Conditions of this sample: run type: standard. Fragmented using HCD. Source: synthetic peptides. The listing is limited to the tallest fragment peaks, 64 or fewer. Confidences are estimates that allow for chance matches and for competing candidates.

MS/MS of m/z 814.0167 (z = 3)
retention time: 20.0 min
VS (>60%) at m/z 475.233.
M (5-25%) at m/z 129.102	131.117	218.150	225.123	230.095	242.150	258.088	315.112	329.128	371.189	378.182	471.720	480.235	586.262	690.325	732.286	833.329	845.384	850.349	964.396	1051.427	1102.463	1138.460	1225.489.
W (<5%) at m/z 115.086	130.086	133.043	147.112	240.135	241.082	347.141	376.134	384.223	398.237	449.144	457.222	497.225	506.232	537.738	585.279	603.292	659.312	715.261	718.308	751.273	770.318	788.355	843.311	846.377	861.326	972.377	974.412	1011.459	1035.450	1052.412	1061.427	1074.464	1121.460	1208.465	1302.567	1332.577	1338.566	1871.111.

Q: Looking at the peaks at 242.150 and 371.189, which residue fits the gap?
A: The match is glutamate (E): gap 129.039, residue mass 129.043.

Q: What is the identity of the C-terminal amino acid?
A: Lysine, K.

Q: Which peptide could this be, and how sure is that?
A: IQEKC(cam)EGPC(cam)ISSSNC(cam)SQPC(cam)AK
Assignment confidence: 0.99

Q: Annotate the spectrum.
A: 475.233 y4; 1225.489 y11; 258.088 int(PC(cam)); 242.150 b2; 1138.460 y10; 845.384 b7; 690.325 y6; 964.396 y8; 850.349 y7; 1051.427 y9; 378.182 y3; 329.128 int(PC(cam)A); 230.095 int(PC(cam)-CO); 586.262 y5-NH3; 129.102 y1-H2O; 225.123 b2-NH3; 218.150 y2; 471.720 b8 2+; 371.189 b3; 1102.463 b9; 833.329 y7-NH3; 315.112 int(GPC(cam)); 133.043 imm C(cam); 1338.566 y12; 788.355 b6; 659.312 b5; 1074.464 a9; 147.112 y1; 1208.465 y11-NH3; 974.412 b17-H2O 2+; 457.222 y4-H2O; 130.086 y1-NH3; 449.144 int(SSNC(cam)); 603.292 y5; 1302.567 b11

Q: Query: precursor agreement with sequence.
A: m/z (calc) = 814.0168; error = -0.2 ppm.

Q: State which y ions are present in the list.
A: y1, y2, y3, y4, y5, y6, y7, y8, y9, y10, y11 and y12.

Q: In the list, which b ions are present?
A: b2, b3, b5, b6, b7, b8, b9 and b11.